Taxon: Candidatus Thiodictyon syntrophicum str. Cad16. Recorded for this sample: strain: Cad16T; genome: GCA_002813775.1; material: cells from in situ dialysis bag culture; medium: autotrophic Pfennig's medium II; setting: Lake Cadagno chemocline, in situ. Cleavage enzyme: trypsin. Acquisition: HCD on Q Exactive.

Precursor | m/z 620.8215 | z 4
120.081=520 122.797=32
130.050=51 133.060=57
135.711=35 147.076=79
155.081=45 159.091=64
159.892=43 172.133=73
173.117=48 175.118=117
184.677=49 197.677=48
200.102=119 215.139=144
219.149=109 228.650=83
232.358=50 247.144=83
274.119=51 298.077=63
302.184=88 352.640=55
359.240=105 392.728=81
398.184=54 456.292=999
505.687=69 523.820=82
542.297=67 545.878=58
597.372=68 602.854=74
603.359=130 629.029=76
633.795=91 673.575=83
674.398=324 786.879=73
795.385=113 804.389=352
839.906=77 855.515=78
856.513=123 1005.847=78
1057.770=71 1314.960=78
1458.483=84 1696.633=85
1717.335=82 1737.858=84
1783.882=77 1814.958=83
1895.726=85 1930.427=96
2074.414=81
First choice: ELVTTLHAHM(ox)TLEDAQAFPIAR
Confidence: probable, 90%
Monoisotopic mass: 2479.2529 Da | Matched intensity: 51% | Backbone bonds with an ion: 7 of 21 | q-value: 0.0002 | Protein's organism: Candidatus Thiodictyon | Precursor neutral mass: 2479.257 Da | Residues the ladder does not order: E1-D14, I20-A21
Fragment assignments:
120.081 Imm-F
175.118 y1
200.102 int. AQ
215.139 a2
228.650 y4(2+)
302.184 y5(2+)
359.240 y3
456.292 y4
603.359 y5
674.398 y6
795.385 b14-H2O(2+)
804.389 b14(2+)
839.906 b15(2+)